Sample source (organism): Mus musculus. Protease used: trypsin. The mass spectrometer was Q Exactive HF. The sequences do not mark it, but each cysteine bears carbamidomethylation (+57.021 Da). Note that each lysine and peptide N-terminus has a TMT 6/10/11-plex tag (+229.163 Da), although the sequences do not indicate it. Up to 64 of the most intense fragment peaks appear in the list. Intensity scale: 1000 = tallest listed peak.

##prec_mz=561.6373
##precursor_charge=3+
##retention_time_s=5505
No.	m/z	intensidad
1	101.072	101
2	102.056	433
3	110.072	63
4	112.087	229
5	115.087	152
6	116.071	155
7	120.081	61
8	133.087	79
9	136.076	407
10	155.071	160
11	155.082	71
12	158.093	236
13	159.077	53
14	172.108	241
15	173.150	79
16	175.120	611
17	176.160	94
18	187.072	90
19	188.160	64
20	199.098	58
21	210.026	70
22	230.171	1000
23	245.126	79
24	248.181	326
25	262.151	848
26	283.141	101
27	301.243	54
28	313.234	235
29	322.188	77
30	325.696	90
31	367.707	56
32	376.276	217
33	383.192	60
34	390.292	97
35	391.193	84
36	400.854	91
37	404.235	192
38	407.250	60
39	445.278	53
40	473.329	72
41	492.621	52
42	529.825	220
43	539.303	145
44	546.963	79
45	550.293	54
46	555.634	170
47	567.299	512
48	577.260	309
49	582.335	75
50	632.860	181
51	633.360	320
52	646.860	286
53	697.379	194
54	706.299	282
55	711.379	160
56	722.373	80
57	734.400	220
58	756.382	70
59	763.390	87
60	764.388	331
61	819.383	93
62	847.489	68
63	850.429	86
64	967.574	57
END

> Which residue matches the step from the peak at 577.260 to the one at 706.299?
Measured gap 129.039 versus residue mass 129.043: a match to glutamate (E).

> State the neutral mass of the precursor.
1681.890 Da, which is the difference m/z − 1.00728 multiplied by 3.

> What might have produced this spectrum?
TYRTLLEGEESR (99%)

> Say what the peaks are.
230.171: tag ion; 262.151: y(2); 175.120: y(1); 102.056: immonium E; 136.076: immonium Y; 633.360: b(3)-NH3; 577.260: y(5); 646.860: b(9)++; 706.299: y(6); 158.093: y(1)-NH3; 112.087: immonium R-NH3; 734.400: b(4)-NH3; 555.634: parent-H2O+++; 711.379: b(10)++; 819.383: y(7); 325.696: b(3)++; 391.193: y(3); 245.126: y(2)-NH3; 582.335: b(8)++; 847.489: b(5)-NH3; 367.707: b(4)-NH3++

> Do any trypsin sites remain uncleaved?
1 left uncut: after R3.

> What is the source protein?
Keratin, type II cytoskeletal 1 (KRT1, P04264, Homo sapiens), residues 481 to 492.

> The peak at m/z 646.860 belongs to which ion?
You are looking at b(9)++ at m/z 646.860, which corresponds to the first 9 residues (TYRTLLEGE), charge 2+.